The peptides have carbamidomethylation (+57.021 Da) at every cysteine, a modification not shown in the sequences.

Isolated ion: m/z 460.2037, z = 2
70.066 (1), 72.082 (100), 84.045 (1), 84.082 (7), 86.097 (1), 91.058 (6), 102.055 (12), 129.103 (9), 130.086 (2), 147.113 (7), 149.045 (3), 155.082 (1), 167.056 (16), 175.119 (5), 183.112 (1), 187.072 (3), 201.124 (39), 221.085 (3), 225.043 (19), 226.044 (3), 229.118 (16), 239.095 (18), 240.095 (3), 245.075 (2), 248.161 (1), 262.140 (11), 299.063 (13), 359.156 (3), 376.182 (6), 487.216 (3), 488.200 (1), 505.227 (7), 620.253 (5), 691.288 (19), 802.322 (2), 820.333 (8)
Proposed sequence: VEADENDK
Chance of being right: 99%
Monoisotopic mass: 918.3931 Da
Share of listed intensity explained: 73%
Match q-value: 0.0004
Neutral mass: 918.393 Da
Ion assignments: 72.08 -> immonium V, 201.12 -> a2+, 691.29 -> y6+, 229.12 -> b2+, 102.06 -> immonium E, 262.14 -> y2+, 129.10 -> y1-H2O+, 820.33 -> y7+, 84.08 -> immonium K-NH3, 147.11 -> y1+, 505.23 -> y4+, 376.18 -> y3+, 620.25 -> y5+, 359.16 -> y3-NH3+, 487.22 -> y4-H2O+, 187.07 -> int AD, 130.09 -> y1-NH3+, 245.08 -> int DE, 802.32 -> y7-H2O+, 84.05 -> immonium E-H2O, 488.20 -> y4-NH3+

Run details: Sample organism: Leishmania mexicana MHOM/GT/2001/U1103. Calcium shock and shearing, sucrose gradient centrifugation, 1% octylglucoside soluble/insoluble split; SDS-PAGE lanes cut into eight gel slices, TCEP/iodoacetamide, PNGase F deglycosylation, trypsin digestion, C18 desalting; Ultimate 3000 RSLCnano coupled to Q Exactive Orbitrap. Sample conditions: run type: fraction series; time: promastigote stage; material: deflagellated cell bodies; extract: detergent-soluble (1% octylglucoside supernatant); fraction: gel slice 3. The enzyme used for digestion was trypsin. The peptides were measured on Q Exactive.